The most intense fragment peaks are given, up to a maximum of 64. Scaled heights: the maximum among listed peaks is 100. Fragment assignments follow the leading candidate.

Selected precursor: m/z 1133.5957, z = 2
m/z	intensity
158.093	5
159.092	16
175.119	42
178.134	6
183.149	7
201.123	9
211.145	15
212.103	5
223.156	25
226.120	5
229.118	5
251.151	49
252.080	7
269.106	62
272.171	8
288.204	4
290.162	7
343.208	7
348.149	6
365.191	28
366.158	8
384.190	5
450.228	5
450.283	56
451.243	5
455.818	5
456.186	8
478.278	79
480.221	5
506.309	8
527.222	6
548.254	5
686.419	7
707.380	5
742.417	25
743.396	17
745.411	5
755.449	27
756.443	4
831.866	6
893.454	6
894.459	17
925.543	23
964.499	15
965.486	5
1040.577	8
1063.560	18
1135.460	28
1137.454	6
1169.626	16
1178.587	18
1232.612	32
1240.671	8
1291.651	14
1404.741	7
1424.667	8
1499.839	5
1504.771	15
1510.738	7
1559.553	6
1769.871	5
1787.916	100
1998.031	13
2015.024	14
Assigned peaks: 175.12 y1, 506.31 y4, 893.45 y9, 964.50 y10, 1063.56 y11, 1178.59 y12, 1291.65 y13, 1404.74 y14, 1787.92 y18, 894.46 y18²⁺, 1998.03 y20, 269.11 b2, 366.16 b3, 158.09 y1-NH3, 348.15 b3-H2O, 384.19 internal PGTQ
Rank 1: MHPLPGTQLLDVAGGTGDIAFR
Reliability: 90%
Other candidates: nothing close
Modifications: none; Calculated monoisotopic mass: 2265.1576 Da; Explained intensity: 34%; Backbone bonds with an ion: 11 of 21

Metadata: Organism: Homo sapiens. Experimental condition: material: colon mucosa biopsy; clinical group: rheumatoid arthritis, gastrointestinal healthy; method: label-free LC-MS/MS, Q Exactive Plus, positive DDA. Protease used: trypsin. Fragmentation technique: HCD.